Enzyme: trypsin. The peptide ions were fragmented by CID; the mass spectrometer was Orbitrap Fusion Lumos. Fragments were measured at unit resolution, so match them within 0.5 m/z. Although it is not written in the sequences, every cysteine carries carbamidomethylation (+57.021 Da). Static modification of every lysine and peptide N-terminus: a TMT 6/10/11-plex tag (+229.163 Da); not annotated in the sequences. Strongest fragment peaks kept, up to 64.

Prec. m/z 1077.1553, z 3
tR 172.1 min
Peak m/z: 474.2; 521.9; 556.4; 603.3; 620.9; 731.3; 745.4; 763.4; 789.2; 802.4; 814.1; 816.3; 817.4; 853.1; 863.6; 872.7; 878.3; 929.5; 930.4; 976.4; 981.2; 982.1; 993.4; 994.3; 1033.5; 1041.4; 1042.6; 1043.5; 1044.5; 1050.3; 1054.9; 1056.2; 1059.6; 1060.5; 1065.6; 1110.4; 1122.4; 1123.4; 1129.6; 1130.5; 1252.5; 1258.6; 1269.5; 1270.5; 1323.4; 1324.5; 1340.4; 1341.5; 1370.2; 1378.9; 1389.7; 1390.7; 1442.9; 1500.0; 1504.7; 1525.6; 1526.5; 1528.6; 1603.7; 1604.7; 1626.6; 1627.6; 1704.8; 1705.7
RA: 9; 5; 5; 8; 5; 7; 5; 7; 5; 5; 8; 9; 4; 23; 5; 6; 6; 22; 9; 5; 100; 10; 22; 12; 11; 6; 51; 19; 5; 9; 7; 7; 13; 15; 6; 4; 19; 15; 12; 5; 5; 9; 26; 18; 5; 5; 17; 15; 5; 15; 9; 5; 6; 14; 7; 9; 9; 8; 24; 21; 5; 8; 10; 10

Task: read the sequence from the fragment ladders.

Charge 3+ and m/z 1077.1553 put the neutral mass of the precursor at 3228.444 Da.

y ions, from the C-terminus, starting at water plus a proton (19.018):
y(n) 474.2: +455.2 = an unresolved gap
y(n) 603.3: +129.1 = E
y(n) 731.3: +128.0 = Q
y(n) 878.3: +147.0 = perhaps F, or M(+15.99)
y(n) 993.4: +115.1 = D
y(n) 1122.4: +129.0 = E
y(n) 1269.5: +147.1 = F
y(n) 1340.4: +70.9 = A
y(n) 1525.6: +185.2 = a gap, perhaps A + N, or G + Q
y(n) 1626.6: +101.0 = T
From the final y ion to the whole peptide (MH+): 1602.9 = an unresolved gap

b series from the N-terminal end, starting value H+ (1.007):
b(n) 745.4: +744.4 = an unresolved gap
b(n) 816.3: +70.9 = A
b(n) 929.5: +113.2 = L/I
b(n) 1042.6: +113.1 = L/I
b(n) 1129.6: +87.0 = S
b(n) 1258.6: +129.0 = E
b(n) 1389.7: +131.1 = M
b(n) 1504.7: +115.0 = D
b(n) 1603.7: +99.0 = V
b(n) 1704.8: +101.1 = T

These singly charged ions give only part of the sequence: <gap 744.4>ALLSEMDVT<gap 185.2>AFED<gap 147.0>QE<gap 455.2>. L = Leu or Ile.

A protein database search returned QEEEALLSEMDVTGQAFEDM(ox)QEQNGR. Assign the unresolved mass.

Gap 744.4 -> (tmt)-QEEE (744.349)
Gap 185.2 -> GQ (185.080)
Gap 147.0 -> M(ox) (147.035)
Gap 455.2 -> QNGR (455.224)
The peptide's calculated mass is 3228.439 Da.

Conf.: high
Fragment annotation: y4 (474.2), y5 +E (603.3), y6 +Q (731.3), y7 +M(ox) (878.3), y8 +D (993.4), y9 +E (1122.4), y10 +F (1269.5), y11 +A (1340.4), y13 +GQ (1525.6), y13(2+) (763.4), y14 +T (1626.6), y14(2+) (814.1), y15(2+) +V (863.6), b4 (745.4), b5 +A (816.3), b6 +L (929.5), b7 +L (1042.6), b8 +S (1129.6), b9 +E (1258.6), b10 +M (1389.7), b11 +D (1504.7), b12 +V (1603.7), b12(2+) (802.4), b13 +T (1704.8), b13(2+) (853.1), b16(2+) +GQA (981.2), b22(2+) (1378.9), b24(2+) +QN (1500.0), y8-17 (976.4), y10-17 (1252.5), y11-17 (1323.4), b5 M+1 (817.4), b6 M+1 (930.4), y8 M+1 (994.3), b7 M+1 (1043.5), y9 M+1 (1123.4), b8 M+1 (1130.5), y10 M+1 (1270.5), y11-17 M+1 (1324.5), y11 M+1 (1341.5), b10 M+1 (1390.7), y13 M+1 (1526.5), b12 M+1 (1604.7), b13 M+1 (1705.7)